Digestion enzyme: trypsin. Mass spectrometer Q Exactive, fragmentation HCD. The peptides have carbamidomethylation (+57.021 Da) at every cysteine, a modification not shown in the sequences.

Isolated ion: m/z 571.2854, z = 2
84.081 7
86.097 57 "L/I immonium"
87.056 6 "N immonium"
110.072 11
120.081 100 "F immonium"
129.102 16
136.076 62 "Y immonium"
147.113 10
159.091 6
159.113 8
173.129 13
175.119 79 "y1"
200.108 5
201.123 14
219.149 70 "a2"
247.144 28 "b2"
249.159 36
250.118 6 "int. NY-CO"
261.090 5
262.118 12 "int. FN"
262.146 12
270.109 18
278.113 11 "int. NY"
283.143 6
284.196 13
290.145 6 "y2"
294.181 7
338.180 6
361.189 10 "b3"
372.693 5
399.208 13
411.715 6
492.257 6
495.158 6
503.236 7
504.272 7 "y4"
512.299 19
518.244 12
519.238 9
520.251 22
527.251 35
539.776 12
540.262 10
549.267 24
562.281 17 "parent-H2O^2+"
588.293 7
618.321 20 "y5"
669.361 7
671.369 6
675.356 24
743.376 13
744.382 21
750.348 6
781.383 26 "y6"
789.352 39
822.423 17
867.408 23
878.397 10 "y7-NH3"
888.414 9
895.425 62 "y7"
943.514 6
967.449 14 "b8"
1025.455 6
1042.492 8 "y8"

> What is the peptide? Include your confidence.
#1 VFNYNTLDR | almost certain, 99%

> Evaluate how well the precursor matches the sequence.
Calculated m/z 571.2855 implies an error of -0.1 ppm.

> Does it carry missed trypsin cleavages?
No missed cleavages.

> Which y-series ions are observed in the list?
y1, y2, y4, y5, y6, y7 and y8.